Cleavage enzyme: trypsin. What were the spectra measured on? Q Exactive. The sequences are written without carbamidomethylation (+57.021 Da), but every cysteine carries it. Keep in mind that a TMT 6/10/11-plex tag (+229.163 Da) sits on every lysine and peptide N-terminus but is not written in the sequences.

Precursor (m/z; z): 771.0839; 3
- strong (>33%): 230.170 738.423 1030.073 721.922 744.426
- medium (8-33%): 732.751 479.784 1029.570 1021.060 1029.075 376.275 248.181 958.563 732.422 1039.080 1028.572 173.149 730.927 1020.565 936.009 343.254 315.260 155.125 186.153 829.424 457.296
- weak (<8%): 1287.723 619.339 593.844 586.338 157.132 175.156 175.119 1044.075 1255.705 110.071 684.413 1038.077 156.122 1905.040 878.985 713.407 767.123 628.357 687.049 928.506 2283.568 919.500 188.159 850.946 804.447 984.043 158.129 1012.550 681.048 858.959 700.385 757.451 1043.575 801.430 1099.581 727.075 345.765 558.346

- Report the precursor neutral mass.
  Taking the proton mass 1.00728 off the m/z and then multiplying by 3 gives 2310.230 Da.

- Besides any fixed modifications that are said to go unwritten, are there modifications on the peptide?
  Yes. What should be reported: phosphorylation on S7.

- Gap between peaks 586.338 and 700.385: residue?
  The two peaks differ by 114.047; this matches asparagine (N), residue mass 114.043.

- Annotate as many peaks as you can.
  230.170: whole tag, 315.260: a1, 343.254: b1, 376.275: y1, 457.296: b2, 479.784: y6²⁺, 558.346: a3, 586.338: b3, 593.844: b6²⁺, 628.357: b7-H3PO4²⁺, 700.385: b4, 738.423: prec-H3PO4³⁺, 757.451: y4-NH3, 801.430: a5, 829.424: b5, 878.985: y11-H3PO4²⁺, 919.500: b12-H3PO4²⁺, 936.009: y12-H3PO4²⁺, 958.563: y6, 1255.705: b7-H3PO4

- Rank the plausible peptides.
  INENEKS(ph)PSQNRK, almost certain, 99%